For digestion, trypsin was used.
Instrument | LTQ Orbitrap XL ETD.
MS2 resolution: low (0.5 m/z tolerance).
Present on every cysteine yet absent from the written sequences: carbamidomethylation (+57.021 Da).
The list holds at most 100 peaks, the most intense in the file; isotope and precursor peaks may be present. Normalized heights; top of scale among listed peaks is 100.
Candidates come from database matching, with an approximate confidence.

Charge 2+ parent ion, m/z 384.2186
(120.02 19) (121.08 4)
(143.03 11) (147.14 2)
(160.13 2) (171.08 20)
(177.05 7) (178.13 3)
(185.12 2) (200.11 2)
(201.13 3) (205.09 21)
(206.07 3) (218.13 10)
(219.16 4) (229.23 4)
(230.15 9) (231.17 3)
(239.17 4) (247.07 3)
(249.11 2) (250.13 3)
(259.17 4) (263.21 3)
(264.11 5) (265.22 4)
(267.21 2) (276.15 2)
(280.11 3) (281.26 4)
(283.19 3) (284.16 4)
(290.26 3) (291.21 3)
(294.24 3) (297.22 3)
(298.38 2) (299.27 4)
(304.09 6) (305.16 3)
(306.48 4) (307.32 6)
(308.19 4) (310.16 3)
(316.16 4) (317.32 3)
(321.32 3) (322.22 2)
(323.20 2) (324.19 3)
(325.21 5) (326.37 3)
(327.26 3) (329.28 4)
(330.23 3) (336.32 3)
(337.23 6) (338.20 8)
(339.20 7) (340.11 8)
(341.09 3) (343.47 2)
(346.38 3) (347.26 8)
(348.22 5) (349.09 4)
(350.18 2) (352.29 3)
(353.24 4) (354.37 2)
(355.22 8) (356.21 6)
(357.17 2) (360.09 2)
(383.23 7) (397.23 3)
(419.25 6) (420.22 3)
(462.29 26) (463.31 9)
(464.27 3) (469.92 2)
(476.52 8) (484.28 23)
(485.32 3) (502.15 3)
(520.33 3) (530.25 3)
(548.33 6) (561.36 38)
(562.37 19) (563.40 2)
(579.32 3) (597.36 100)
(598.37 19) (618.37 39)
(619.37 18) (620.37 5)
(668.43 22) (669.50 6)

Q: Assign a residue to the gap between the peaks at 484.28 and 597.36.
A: A difference of 113.08 is observed; it matches leucine or isoleucine (L/I), residue mass 113.08.

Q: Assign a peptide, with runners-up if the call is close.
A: VALSSYK (prob. 99%)

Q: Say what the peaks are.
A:
* 143.03 = a2
* 147.14 = y1
* 171.08 = b2
* 284.16 = b3
* 310.16 = y2
* 397.23 = y3
* 484.28 = y4
* 485.32 = y4 isotope
* 597.36 = y5
* 598.37 = y5 isotope
* 668.43 = y6
* 669.50 = y6 isotope

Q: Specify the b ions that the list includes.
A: b2 and b3.

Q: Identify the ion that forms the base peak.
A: The identity of the m/z 597.36 peak is y5: the last 5 residues (LSSYK), charge 1+.